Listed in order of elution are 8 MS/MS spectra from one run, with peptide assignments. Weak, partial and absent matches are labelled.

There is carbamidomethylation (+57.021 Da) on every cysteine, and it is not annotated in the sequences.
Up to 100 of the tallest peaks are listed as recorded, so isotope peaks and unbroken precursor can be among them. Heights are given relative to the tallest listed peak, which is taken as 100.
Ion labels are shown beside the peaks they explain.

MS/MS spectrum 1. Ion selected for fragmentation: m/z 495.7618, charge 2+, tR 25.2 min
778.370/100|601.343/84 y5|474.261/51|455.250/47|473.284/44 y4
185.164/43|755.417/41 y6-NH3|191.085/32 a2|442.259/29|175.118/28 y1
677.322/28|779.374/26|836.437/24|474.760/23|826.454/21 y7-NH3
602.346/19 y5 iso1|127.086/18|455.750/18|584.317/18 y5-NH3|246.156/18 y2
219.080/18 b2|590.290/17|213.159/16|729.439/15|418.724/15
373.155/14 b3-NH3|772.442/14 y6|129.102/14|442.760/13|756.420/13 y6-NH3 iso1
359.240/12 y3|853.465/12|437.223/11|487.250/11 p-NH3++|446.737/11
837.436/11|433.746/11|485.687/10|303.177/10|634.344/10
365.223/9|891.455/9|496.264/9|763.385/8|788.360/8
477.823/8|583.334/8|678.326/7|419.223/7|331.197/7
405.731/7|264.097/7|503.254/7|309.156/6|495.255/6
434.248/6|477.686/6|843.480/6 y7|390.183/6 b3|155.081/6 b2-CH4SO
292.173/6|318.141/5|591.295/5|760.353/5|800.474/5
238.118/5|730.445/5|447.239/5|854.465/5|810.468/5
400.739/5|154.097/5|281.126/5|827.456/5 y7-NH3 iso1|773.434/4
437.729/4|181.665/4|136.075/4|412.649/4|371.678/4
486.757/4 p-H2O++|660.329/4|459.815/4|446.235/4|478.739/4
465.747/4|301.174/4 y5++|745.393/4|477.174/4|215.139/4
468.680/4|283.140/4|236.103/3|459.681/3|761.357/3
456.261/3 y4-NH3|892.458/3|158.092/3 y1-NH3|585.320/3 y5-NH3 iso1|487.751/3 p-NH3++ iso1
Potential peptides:
* M[Oxidation]AK[Carbamyl]QNLAR (probable)
Modified residues: oxidation on M1 and carbamylation on K3; Intensity explained: 33%

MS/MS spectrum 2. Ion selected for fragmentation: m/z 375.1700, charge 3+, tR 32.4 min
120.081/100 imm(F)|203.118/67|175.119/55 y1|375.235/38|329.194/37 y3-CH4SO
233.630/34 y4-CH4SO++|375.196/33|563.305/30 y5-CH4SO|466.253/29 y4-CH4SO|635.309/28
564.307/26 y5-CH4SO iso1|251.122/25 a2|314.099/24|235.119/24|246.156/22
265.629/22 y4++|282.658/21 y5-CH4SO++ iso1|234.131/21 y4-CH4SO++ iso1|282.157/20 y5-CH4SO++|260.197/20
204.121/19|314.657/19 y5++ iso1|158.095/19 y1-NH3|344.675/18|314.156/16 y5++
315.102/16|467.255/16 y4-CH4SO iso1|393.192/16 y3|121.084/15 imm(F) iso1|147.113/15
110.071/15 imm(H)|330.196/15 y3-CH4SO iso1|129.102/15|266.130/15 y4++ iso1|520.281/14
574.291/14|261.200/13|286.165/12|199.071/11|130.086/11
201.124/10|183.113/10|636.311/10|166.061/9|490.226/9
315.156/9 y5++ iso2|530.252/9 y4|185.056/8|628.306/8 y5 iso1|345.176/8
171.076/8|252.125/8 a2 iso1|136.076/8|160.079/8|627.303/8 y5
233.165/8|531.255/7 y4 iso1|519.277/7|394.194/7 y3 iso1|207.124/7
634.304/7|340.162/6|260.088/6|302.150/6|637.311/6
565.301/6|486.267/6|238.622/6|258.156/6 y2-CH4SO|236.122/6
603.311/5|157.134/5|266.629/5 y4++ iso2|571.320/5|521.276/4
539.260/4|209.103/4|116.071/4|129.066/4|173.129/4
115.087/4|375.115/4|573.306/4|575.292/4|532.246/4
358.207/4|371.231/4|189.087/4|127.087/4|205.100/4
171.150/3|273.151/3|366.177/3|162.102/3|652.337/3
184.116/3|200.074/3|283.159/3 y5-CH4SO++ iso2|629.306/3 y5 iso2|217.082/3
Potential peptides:
* FMTDPHAM[Oxidation]R as its M+2 isotope (secure)
Modified residues: oxidation on M8; Intensity explained: 48%

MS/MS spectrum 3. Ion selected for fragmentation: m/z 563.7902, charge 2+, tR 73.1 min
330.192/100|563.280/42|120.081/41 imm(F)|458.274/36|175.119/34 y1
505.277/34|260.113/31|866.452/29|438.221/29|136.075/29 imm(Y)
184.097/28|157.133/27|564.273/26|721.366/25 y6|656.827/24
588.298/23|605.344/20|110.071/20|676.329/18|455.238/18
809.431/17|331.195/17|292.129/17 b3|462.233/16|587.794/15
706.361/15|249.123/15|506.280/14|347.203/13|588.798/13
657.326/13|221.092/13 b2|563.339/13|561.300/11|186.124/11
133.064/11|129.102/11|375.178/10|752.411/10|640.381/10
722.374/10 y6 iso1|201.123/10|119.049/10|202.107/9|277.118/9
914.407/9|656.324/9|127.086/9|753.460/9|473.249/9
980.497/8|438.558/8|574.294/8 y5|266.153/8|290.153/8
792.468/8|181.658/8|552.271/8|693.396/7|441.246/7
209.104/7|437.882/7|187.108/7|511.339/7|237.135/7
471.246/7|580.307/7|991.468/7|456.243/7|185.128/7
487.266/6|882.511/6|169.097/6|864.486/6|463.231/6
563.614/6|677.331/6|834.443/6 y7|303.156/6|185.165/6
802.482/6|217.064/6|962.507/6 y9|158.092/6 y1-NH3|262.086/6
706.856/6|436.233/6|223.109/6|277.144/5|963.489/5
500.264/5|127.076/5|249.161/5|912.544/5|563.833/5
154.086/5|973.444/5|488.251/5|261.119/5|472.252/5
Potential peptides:
* YGALFAVNDR as its M+1 isotope (probable)
Modified residues: none; Intensity explained: 15%; Protein match: Thiamine-phosphate synthase (thiE, P9WG75)

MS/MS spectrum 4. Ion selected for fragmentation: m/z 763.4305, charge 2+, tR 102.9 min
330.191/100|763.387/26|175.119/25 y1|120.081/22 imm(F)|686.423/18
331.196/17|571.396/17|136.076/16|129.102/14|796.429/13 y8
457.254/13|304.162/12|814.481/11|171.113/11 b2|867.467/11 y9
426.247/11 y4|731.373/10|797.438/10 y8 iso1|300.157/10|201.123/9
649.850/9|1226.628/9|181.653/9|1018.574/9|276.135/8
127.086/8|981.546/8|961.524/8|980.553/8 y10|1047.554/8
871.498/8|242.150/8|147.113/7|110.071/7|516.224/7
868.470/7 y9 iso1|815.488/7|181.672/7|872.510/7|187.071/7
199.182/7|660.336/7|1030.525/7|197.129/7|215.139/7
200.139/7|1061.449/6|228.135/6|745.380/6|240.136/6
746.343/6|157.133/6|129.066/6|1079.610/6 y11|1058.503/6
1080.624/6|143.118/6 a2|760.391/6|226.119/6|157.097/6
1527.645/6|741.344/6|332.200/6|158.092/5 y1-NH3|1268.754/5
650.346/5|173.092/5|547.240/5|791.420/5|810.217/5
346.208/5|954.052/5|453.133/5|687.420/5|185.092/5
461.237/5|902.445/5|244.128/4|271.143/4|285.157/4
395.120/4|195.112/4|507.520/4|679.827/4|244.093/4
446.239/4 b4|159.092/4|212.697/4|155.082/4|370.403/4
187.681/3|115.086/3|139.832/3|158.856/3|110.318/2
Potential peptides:
* VAFQVLAGLAEPGPR as its M+1 isotope (secure)
Modified residues: none; Intensity explained: 17%; Protein match: Conserved alanine rich protein (Rv2728c, I6X579)

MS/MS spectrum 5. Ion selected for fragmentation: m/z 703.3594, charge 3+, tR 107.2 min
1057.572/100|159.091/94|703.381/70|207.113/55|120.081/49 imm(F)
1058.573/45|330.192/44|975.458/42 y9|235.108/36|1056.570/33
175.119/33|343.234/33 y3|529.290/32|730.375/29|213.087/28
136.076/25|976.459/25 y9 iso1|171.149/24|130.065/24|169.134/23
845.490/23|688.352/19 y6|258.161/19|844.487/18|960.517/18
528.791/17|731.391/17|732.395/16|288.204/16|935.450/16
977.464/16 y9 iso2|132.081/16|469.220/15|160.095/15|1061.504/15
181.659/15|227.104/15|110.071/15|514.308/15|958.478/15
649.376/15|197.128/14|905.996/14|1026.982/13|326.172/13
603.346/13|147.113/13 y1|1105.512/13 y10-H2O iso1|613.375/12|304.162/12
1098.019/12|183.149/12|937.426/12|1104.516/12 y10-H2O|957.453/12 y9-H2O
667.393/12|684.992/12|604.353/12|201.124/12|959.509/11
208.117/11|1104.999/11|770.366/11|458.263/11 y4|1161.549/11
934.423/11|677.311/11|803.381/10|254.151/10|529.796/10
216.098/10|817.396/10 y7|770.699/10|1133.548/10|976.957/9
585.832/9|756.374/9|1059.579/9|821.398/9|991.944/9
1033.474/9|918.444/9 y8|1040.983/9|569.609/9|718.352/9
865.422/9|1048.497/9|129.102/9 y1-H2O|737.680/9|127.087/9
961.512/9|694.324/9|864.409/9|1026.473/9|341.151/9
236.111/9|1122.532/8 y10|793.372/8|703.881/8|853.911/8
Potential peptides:
* AAPVGLFVETFGTETEDPVK as its M+1 isotope (probable)
Modified residues: none; Intensity explained: 16%

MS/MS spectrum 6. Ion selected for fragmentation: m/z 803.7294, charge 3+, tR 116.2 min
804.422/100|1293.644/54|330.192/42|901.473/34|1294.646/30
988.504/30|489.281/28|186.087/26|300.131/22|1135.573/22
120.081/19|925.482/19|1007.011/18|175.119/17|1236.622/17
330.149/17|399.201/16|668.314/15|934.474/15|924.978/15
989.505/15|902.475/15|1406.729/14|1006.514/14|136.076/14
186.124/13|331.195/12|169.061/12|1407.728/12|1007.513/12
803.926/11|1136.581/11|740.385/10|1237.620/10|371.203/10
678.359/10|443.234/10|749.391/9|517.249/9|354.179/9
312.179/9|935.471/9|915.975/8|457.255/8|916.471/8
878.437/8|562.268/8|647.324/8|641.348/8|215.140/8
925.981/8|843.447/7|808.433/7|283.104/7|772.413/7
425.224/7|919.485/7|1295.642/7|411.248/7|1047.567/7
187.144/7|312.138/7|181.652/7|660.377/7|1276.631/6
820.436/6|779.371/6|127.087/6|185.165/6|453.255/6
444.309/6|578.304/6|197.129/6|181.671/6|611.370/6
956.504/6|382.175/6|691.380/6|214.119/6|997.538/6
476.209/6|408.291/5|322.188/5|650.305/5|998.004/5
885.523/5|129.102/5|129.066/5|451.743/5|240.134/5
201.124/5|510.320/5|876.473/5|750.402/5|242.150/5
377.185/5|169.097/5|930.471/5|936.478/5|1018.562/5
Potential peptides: no reliable match

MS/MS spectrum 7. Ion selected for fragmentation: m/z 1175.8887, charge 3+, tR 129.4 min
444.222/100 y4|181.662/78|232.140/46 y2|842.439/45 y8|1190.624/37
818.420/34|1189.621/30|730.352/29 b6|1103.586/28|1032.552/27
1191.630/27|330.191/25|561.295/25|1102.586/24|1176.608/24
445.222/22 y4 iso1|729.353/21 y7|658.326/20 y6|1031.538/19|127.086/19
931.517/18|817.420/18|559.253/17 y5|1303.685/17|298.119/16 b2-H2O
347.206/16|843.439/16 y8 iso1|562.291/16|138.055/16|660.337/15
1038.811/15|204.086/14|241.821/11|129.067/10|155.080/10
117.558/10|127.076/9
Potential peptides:
* EWVSDLPSYETTFDGDLVAAMNAAVLAVDPDGR as its M+1 isotope (uncertain)

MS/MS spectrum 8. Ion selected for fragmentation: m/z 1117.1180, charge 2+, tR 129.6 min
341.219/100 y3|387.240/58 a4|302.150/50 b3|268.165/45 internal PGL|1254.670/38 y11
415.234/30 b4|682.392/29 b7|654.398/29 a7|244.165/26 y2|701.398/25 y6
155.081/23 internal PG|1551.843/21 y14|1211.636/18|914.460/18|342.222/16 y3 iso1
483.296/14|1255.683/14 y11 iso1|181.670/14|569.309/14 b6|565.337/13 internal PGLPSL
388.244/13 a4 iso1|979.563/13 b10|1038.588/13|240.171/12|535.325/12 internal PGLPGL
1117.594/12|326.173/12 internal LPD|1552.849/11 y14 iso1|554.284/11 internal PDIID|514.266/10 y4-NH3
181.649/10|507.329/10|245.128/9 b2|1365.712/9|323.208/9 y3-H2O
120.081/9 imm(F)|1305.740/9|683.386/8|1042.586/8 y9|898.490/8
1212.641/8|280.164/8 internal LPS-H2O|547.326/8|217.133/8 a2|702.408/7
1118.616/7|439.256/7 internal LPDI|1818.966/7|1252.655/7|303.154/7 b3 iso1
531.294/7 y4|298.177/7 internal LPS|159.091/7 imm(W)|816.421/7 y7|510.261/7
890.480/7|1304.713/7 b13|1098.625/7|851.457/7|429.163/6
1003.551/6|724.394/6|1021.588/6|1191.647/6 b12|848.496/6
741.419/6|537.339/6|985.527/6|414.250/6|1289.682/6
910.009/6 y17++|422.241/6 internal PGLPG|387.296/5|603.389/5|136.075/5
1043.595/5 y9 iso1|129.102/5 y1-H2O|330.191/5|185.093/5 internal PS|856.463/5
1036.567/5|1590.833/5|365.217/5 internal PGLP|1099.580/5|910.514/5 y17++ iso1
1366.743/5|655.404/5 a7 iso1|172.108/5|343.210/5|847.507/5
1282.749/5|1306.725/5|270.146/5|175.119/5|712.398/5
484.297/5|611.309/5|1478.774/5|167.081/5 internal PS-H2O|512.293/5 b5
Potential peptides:
* FPGLPGLPSLPDIIDGLW[Trp->Kynurenin]PPK (probable)
Modified residues: oxidation to kynurenine on W18; Intensity explained: 67%; Protein match: ESX-1 secretion-associated protein EspE (espE, P9WJD3)

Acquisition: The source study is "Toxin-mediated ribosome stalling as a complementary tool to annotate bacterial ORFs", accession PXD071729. The specimen is from Mycobacterium tuberculosis H37Rv. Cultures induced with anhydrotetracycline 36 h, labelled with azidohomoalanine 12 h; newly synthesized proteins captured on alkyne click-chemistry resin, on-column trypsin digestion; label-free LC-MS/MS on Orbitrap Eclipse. The protease used was trypsin. Measured on Orbitrap Eclipse.